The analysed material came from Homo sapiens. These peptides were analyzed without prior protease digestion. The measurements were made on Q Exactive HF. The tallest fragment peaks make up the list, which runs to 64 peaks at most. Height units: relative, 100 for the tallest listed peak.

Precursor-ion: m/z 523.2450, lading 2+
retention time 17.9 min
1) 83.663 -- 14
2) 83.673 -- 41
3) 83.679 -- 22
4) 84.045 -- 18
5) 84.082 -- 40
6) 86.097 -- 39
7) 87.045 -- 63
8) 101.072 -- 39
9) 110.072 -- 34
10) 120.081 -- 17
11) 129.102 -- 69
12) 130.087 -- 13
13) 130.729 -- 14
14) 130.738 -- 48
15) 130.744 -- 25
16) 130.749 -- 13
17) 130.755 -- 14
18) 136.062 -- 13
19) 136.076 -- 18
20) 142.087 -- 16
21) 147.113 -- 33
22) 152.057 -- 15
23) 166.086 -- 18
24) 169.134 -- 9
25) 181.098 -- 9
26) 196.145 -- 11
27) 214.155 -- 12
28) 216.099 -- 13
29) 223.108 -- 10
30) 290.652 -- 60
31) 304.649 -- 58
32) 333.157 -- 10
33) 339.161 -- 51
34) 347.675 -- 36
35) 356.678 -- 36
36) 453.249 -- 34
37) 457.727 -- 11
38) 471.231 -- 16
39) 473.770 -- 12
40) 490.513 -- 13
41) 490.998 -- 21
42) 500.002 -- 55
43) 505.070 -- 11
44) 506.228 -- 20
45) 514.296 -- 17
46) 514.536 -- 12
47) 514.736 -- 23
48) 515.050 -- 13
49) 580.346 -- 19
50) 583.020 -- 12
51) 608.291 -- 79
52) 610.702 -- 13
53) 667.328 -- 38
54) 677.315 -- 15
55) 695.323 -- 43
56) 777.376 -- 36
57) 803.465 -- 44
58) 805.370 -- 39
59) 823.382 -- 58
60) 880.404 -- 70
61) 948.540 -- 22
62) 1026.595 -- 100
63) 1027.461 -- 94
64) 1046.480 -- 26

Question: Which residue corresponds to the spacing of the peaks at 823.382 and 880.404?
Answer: Gap: 57.022 | Match: glycine (G) | Residue mass: 57.021

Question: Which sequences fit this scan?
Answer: RQEGHSQGF (0.99)

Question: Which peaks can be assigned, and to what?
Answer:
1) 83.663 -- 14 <unassigned>
2) 83.673 -- 41 <unassigned>
3) 83.679 -- 22 <unassigned>
4) 84.045 -- 18 <imm E-H2O>
5) 84.082 -- 40 <unassigned>
6) 86.097 -- 39 <unassigned>
7) 87.045 -- 63 <unassigned>
8) 101.072 -- 39 <imm Q>
9) 110.072 -- 34 <imm H>
10) 120.081 -- 17 <imm F>
11) 129.102 -- 69 <unassigned>
12) 130.087 -- 13 <unassigned>
13) 130.729 -- 14 <unassigned>
14) 130.738 -- 48 <unassigned>
15) 130.744 -- 25 <unassigned>
16) 130.749 -- 13 <unassigned>
17) 130.755 -- 14 <unassigned>
18) 136.062 -- 13 <unassigned>
19) 136.076 -- 18 <unassigned>
20) 142.087 -- 16 <unassigned>
21) 147.113 -- 33 <unassigned>
22) 152.057 -- 15 <unassigned>
23) 166.086 -- 18 <y1>
24) 169.134 -- 9 <unassigned>
25) 181.098 -- 9 <unassigned>
26) 196.145 -- 11 <unassigned>
27) 214.155 -- 12 <unassigned>
28) 216.099 -- 13 <unassigned>
29) 223.108 -- 10 <y2>
30) 290.652 -- 60 <unassigned>
31) 304.649 -- 58 <b5^2>
32) 333.157 -- 10 <y3-H2O>
33) 339.161 -- 51 <b6-H2O^2>
34) 347.675 -- 36 <unassigned>
35) 356.678 -- 36 <unassigned>
36) 453.249 -- 34 <unassigned>
37) 457.727 -- 11 <unassigned>
38) 471.231 -- 16 <b4>
39) 473.770 -- 12 <unassigned>
40) 490.513 -- 13 <unassigned>
41) 490.998 -- 21 <unassigned>
42) 500.002 -- 55 <unassigned>
43) 505.070 -- 11 <unassigned>
44) 506.228 -- 20 <unassigned>
45) 514.296 -- 17 <unassigned>
46) 514.536 -- 12 <unassigned>
47) 514.736 -- 23 <p-NH3^2>
48) 515.050 -- 13 <unassigned>
49) 580.346 -- 19 <unassigned>
50) 583.020 -- 12 <unassigned>
51) 608.291 -- 79 <b5>
52) 610.702 -- 13 <unassigned>
53) 667.328 -- 38 <a6>
54) 677.315 -- 15 <b6-H2O>
55) 695.323 -- 43 <b6>
56) 777.376 -- 36 <unassigned>
57) 803.465 -- 44 <unassigned>
58) 805.370 -- 39 <b7-H2O>
59) 823.382 -- 58 <b7>
60) 880.404 -- 70 <b8>
61) 948.540 -- 22 <unassigned>
62) 1026.595 -- 100 <unassigned>
63) 1027.461 -- 94 <unassigned>
64) 1046.480 -- 26 <unassigned>

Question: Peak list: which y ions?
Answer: y1 and y2.

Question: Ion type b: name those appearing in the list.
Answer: b4, b5, b6, b7 and b8.